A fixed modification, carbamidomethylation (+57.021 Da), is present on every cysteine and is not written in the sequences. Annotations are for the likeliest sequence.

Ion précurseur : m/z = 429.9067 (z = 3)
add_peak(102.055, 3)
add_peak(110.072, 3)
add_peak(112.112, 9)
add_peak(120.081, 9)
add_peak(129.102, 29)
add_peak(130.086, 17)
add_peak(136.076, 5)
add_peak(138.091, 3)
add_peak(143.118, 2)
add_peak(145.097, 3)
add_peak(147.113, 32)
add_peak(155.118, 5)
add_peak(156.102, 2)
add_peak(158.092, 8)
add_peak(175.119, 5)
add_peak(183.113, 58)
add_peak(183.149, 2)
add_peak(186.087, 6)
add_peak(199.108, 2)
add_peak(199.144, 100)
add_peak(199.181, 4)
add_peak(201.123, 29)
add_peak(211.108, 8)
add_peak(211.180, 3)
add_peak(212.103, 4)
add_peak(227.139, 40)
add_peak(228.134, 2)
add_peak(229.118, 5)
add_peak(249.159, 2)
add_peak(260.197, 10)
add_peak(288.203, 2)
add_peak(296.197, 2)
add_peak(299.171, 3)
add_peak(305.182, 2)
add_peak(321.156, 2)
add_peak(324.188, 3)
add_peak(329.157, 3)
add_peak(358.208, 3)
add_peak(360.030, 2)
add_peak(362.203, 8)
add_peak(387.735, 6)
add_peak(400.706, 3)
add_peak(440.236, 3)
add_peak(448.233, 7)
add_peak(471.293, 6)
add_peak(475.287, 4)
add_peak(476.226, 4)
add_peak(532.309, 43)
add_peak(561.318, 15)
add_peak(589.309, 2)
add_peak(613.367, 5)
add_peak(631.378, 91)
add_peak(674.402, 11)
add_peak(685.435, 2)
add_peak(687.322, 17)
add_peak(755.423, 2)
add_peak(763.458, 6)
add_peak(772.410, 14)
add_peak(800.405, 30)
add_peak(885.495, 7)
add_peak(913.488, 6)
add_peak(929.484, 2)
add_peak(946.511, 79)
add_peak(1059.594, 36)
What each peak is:
102.055	a(1)
120.081	F immonium
129.102	y(1)-H2O
130.086	y(1)-NH3
147.113	y(1)
201.123	a(2)
211.108	b(2)-H2O
229.118	b(2)
260.197	y(2)
324.188	b(3)-H2O
329.157	int(GDR)
387.735	y(6)++
471.293	y(4)
476.226	int(GDRF)
929.484	y(8)-NH3
946.511	y(8)
1059.594	y(9)
Likeliest peptide: EVIGDRFPNLK (0.99)
Molecular formula: C58H94N16O17
Monoisotopic mass: 1286.6983 Da
Bonds covered: 6 of 10
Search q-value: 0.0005
Order taken from the database: E1-V2, G4-D5, R6-F7, P8-N9

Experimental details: The sample material stems from Nicotiana benthamiana. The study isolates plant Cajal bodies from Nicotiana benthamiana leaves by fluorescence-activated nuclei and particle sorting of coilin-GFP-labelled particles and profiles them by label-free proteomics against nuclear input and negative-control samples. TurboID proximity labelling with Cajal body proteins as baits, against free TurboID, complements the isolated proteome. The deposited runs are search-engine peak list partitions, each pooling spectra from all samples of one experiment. Conditions of this sample: material: leaf; extract: streptavidin-enriched biotinylated proteins; treatment: biotin labelling; method: Q Exactive HF, top7; pooled peak list. Digestion of the proteins employed trypsin. The software merged each recognised isotope cluster into one peak at charge 1.